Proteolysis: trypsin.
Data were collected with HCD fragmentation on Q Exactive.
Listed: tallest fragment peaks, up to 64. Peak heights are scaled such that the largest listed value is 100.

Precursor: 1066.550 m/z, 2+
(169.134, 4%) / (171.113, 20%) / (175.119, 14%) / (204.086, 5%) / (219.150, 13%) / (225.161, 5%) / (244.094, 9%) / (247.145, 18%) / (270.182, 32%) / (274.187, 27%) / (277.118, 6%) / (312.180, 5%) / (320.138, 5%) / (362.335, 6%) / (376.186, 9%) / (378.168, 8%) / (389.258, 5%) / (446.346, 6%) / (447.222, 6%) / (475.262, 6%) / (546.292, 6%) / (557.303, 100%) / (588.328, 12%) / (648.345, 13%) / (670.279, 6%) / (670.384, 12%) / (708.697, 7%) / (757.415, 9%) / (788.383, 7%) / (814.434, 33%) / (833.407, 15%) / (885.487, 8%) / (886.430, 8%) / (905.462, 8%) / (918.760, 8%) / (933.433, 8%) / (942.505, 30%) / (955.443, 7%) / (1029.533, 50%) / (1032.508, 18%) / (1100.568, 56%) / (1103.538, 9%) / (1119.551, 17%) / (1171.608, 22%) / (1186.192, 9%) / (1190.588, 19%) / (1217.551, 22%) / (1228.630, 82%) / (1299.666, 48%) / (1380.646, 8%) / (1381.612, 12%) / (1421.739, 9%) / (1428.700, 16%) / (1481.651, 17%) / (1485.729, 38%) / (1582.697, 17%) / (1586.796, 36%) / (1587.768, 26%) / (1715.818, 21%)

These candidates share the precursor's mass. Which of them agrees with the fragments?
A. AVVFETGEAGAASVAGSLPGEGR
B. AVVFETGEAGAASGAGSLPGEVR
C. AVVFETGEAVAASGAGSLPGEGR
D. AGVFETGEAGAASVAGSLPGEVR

B
b and y ion matches: 18 for A, 24 for B, 11 for C and 7 for D.

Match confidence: 90%
Peak assignments: y5 557.303, y14 1228.630, y12 1100.568, y11 1029.533, y15 1299.666, y17 1485.729, y18 1586.796, y8 814.434, b3 270.182, y10 942.505, y2 274.187, y13 1171.608, y19 1715.818, b2 171.113, b13 1190.588, b11 1032.508, int(VF) 247.145, y16 1428.700, b8 833.407, y1 175.119, int(VF-CO) 219.150, y6 670.384, b12 1103.538, int(VFE) 376.186, y7 757.415, y9 885.487, b9-H2O 886.430, int(FET) 378.168, int(FE) 277.118, b5 546.292